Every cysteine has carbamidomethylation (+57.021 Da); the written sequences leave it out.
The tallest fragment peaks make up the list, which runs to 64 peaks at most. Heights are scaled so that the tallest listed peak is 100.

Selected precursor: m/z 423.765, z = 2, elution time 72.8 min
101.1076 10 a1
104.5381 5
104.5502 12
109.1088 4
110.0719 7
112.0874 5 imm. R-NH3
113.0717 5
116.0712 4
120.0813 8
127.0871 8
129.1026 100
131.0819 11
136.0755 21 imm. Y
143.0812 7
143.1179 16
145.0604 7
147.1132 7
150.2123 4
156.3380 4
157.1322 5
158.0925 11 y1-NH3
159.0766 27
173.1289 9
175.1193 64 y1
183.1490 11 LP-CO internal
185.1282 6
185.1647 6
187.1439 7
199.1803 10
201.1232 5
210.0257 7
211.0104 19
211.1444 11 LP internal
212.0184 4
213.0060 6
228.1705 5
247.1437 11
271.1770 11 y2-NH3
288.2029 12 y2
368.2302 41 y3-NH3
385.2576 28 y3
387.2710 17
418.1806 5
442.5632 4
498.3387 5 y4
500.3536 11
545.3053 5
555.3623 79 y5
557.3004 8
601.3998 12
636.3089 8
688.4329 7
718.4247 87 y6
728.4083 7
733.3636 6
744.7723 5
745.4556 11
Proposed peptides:
1. KYGLPIR: confident
Formula: C40H67N11O9
Theoretical neutral mass: 845.5123 Da
Intensity explained: 48%
Order not fixed by the main ion series: none
Further peaks fit a co-eluting peptide: TGSTLVLR, 2+, precursor 423.76. Ions: b2 159.0766, y3 387.2710, y4 500.3536, y5 601.3998, y6 688.4329, y7 745.4556

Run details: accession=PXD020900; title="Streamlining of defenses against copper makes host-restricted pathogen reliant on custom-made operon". Sample from Bordetella bronchiseptica. Sample details: material: cells; medium: Stainer-Scholte medium. Proteins were cut into peptides with trypsin. Source instrument: Q Exactive.